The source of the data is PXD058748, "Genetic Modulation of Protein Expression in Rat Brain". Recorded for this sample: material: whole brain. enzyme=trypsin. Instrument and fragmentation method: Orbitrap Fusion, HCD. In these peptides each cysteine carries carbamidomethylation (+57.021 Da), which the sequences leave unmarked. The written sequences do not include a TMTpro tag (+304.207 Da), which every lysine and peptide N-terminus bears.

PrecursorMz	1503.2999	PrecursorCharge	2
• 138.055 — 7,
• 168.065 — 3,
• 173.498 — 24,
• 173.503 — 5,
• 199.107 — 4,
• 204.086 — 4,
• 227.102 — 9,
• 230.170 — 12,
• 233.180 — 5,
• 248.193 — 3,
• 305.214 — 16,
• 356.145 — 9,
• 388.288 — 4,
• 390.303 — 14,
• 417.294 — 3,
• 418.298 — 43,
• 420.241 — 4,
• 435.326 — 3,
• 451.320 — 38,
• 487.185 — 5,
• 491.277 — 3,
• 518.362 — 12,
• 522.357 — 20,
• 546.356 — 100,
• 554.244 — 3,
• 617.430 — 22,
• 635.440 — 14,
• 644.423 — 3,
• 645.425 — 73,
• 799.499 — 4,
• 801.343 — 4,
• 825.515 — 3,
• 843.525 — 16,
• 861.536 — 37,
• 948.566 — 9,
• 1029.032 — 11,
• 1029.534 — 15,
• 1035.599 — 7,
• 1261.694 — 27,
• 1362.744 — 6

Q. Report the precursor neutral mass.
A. First m/z − 1.00728, then × 2: 3004.585 Da.

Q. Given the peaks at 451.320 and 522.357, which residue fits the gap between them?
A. Delta = 71.037; match: alanine (A) (residue mass 71.037).

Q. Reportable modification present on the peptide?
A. No reportable modification.

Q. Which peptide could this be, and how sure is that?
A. LQVPTPEEMSNLTPESSPELAK, firm

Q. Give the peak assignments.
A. {"199.107": "internal PT", "227.102": "internal PE", "305.214": "cleaved tag", "356.145": "internal PEE", "390.303": "a1", "418.298": "b1", "451.320": "y1", "487.185": "internal PEEM", "518.362": "a2", "522.357": "y2", "546.356": "b2", "554.244": "internal PTPEE", "617.430": "a3", "635.440": "y3", "645.425": "b3", "825.515": "b5-H2O", "843.525": "b5", "861.536": "y5", "948.566": "y6", "1035.599": "y7", "1261.694": "y9", "1362.744": "y10"}

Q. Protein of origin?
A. BR serine/threonine kinase 2 (Brsk2, A0A8I6ABA6), residues 620 to 641.